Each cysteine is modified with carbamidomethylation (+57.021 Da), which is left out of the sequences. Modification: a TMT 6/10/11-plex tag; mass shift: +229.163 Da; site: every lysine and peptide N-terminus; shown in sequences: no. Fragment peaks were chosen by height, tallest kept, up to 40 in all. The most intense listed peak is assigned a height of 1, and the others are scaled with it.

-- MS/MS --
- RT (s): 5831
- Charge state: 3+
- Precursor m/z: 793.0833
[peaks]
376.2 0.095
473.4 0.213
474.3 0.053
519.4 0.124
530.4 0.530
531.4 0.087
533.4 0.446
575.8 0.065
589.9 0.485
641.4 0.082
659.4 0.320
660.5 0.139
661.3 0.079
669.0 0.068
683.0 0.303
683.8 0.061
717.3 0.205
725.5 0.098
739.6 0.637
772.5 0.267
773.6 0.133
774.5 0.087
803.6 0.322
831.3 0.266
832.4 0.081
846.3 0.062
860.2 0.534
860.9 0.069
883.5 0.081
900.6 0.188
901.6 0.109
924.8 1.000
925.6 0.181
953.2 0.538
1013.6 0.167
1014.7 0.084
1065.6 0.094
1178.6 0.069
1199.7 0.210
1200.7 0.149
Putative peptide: DCPDNPHIWLQLEGPK [0.99]
Chemical formula: C101[13C]8H167N25[15N]2O30S
Calculated monoisotopic mass: 2376.2302 Da
Error: -0.9 ppm
Share of listed intensity explained: 90%
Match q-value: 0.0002
Observed mass: 2376.228 Da
Order taken from the database: D1-D4
Peaks accounted for:
376.2: y1
473.4: y2
474.3: y2 M+1
530.4: y3
531.4: y3 M+1
533.4: b7++
589.9: b8++
641.4: y4-H2O
659.4: y4
660.5: y4 M+1
683.0: b9++
717.3: b4
725.5: y10++
739.6: b10++
772.5: y5
773.6: y5 M+1
803.6: b11++
831.3: b5
832.4: b5 M+1
860.2: b12++
883.5: y6-NH3
900.6: y6
901.6: y6 M+1
924.8: b13++
953.2: b14++
1013.6: y7
1014.7: y7 M+1
1178.6: b8
1199.7: y8
1200.7: y8 M+1

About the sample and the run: organism=Homo sapiens. The sample: fraction: 2. The peptides result from digestion with trypsin. Fragmentation by CID; spectra measured on Orbitrap Fusion Lumos. Fragments were measured at unit resolution, so match them within 0.5 m/z.